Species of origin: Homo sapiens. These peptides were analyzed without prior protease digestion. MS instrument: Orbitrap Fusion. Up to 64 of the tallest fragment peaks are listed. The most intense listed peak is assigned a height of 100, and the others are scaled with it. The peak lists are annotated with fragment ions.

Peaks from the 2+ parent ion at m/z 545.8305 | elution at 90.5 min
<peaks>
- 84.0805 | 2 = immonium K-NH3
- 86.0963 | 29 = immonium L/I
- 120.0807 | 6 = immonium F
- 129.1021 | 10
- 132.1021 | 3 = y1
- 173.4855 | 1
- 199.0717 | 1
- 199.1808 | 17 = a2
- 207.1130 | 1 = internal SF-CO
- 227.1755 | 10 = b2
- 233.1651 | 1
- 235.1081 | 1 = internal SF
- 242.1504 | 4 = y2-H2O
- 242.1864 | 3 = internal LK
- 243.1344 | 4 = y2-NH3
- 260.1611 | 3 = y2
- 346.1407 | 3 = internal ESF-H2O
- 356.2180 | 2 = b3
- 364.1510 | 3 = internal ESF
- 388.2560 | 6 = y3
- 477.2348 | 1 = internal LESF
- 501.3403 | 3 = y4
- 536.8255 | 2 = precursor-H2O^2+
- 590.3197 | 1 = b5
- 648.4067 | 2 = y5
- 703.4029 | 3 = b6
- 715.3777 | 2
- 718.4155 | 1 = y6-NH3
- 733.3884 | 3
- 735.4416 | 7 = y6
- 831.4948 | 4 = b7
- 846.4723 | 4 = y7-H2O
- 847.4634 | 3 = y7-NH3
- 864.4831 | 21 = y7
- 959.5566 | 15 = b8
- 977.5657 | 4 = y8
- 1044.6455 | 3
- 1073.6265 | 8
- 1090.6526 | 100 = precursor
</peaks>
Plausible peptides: {"LLESFLKQL": "high"}
Theoretical neutral mass: 1089.6434 Da
Error: +2.8 ppm
Cleavages seen: 8 of 8
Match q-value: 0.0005
Protein match: Sorting nexin-19 (SNX19, Q92543)
Residues: 632-640
Taxon: Homo sapiens
Stretches of unproven order: none